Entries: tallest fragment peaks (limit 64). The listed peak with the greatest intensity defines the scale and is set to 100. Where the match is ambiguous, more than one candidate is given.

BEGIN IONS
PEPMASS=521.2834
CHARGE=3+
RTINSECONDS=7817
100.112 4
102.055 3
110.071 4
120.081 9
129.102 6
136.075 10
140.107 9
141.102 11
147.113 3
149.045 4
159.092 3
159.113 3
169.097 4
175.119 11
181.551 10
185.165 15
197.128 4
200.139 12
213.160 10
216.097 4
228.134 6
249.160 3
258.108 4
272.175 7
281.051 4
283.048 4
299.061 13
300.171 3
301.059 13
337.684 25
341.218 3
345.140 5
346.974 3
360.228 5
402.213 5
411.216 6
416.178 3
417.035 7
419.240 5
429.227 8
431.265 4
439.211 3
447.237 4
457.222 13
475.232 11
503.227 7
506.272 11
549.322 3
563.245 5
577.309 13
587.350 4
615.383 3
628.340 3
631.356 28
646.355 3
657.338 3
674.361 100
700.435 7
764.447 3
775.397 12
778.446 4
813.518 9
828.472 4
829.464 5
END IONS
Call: VLFASQEIPASPFR
Certainty: near certain
Modified residues: none
Molecular formula: C73H112N18O20
Precursor error: -1.1 ppm
Backbone bonds with an ion: 10 of 13
Source protein: Filamin-B (FLNB, O75369)
Observed mass: 1560.828 Da
Fragment annotation:
102.055: imm(E)
120.081: imm(F)
141.102: int PA-28
169.097: int PA
175.119: y1
185.165: a2
213.160: b2
216.097: int SQ
258.108: int QE
337.684: y6^2+
345.140: int SQE
360.228: b3
402.213: y3-17
416.178: int ASQE
419.240: y3
431.265: b4
506.272: y4
577.309: y5
628.340: b6-18
646.355: b6
657.338: y6-17
674.361: y6
775.397: b7

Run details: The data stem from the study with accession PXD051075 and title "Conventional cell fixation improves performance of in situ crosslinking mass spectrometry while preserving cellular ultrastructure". Species in the dataset: Escherichia coli and Homo sapiens. Sample details: strain: A549; material: cells; treatment: 4% formaldehyde fixation; dose: 1 mM labeling reagent; time: 30 min labeling; medium: Ham's F-12K with 10% FBS. Digestion was done with trypsin. Note that the data were acquired on Orbitrap Eclipse with HCD fragmentation.